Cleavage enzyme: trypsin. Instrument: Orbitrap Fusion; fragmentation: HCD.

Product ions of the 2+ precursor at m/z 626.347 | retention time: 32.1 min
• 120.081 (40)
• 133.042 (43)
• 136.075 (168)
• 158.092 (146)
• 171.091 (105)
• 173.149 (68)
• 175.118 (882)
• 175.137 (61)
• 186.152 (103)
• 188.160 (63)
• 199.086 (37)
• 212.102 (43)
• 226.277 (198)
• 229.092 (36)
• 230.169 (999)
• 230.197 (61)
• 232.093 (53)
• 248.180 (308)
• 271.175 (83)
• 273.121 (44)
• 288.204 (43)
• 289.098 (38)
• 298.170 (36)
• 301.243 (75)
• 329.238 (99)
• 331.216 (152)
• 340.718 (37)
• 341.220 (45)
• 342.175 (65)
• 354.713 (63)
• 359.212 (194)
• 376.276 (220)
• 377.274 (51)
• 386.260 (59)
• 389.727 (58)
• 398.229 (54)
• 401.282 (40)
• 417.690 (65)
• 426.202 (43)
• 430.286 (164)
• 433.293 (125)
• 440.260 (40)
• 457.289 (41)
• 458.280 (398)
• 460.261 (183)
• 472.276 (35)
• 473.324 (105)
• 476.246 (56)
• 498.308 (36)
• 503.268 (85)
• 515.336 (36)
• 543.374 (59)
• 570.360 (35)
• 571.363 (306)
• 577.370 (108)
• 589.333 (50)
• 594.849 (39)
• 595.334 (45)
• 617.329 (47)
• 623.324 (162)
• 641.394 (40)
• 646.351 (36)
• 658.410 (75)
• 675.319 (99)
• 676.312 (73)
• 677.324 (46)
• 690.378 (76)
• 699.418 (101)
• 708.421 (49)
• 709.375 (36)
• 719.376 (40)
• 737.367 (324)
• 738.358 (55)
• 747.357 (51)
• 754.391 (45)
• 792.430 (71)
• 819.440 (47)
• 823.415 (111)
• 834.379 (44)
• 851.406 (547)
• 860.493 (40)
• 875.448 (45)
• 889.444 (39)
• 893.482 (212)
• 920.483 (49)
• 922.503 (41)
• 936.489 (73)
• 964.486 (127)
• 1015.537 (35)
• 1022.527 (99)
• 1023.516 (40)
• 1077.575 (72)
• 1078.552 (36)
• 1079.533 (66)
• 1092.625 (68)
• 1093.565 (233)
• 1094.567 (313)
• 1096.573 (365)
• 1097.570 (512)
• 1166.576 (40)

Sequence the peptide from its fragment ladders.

With m/z 626.347 and charge 2+, the precursor has a neutral mass of 1250.679 Da.

Start at 19.018 (water plus a proton) and follow the y series from the C-terminus:
y1 175.118: +156.100 = R
y2 288.204: +113.086 = L/I
y3 401.282: +113.078 = L/I
y4 515.336: +114.054 = N
y6 792.430: +277.094 = perhaps N + Y (order unknown)
y7 893.482: +101.052 = T
Mass difference, last y ion to MH+: 358.20 = E with the terminal +229.16

b ladder from the N-terminus, baseline proton = 1.007:
b1 359.212: +358.205 = E with the terminal +229.16
b2 460.261: +101.049 = T
b3 623.324: +163.063 = Y
b4 737.367: +114.043 = N
b5 851.406: +114.039 = N
b6 964.486: +113.080 = L/I
b7 1077.575: +113.089 = L/I
The gap from the last b ion to the whole peptide (MH+, less water) is 156.10, which corresponds to R

Matched peptide: [+229.1629]-ETYNNIIR. Calculated mass: 1250.682 Da. The ladders do not distinguish L from I.

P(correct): 0.99
Peak identities: 230.169 tag ion | 175.118 y1 | 851.406 b5 | 737.367 b4 | 893.482 y7 | 359.212 b1 | 460.261 b2 | 136.075 immonium Y | 623.324 b3 | 331.216 a1 | 158.092 y1-NH3 | 964.486 b6 | 823.415 a5 | 271.175 y2-NH3 | 1077.575 b7 | 792.430 y6 | 342.175 int(NNI) | 341.220 int(NII) | 595.334 a3 | 834.379 b5-NH3 | 288.204 y2 | 401.282 y3 | 709.375 a4 | 498.308 y4-NH3 | 515.336 y4